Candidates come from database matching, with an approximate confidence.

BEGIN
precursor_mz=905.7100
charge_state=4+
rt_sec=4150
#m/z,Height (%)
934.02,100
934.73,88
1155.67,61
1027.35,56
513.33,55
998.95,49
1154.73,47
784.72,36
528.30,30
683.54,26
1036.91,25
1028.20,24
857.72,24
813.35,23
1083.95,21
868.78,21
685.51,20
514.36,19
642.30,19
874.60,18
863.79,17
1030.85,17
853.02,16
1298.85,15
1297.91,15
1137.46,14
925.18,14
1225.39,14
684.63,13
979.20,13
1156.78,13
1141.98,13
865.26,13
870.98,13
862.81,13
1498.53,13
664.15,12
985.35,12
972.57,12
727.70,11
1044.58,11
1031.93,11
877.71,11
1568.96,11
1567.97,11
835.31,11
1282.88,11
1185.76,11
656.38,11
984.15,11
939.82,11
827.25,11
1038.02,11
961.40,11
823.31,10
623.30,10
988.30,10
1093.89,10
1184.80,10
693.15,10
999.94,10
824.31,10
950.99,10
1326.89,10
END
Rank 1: TAGAQVVLTDQELQLWPSD(+57.02)LDKPSASEGLPPGSR
Estimated confidence: 20%
Other possibilities: TAGAQVVLTDQELQLWPSDLD(+57.02)KPSASEGLPPGSR (confidence 10%); TAGAQVVLTDQELQLWPSDLDK(+57.02)PSASEGLPPGSR (confidence 10%)
The doubt is over which residue is modified.
Fragment annotation for the leading candidate: y18++ at 934.02, y19++ at 1027.35, y5 at 513.33, y27+++ at 998.95, y12 at 1154.73, b15++ at 784.72, b6 at 528.30, y7 at 683.54, y20++ at 1083.95, y5 isotope at 514.36, y7 isotope at 684.63, b15 isotope at 1568.96, b15 at 1567.97, y13 at 1282.88, y18+++ at 623.30, b13 at 1326.89

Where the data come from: The study covers Mus musculus and Rattus norvegicus. Sample details: material: brain membrane fraction; treatment: affinity purification with anti-RTN4R; method: Orbitrap Elite, CID top10. The peptides result from digestion with trypsin. Fragments were measured at unit resolution, so match them within 0.5 m/z.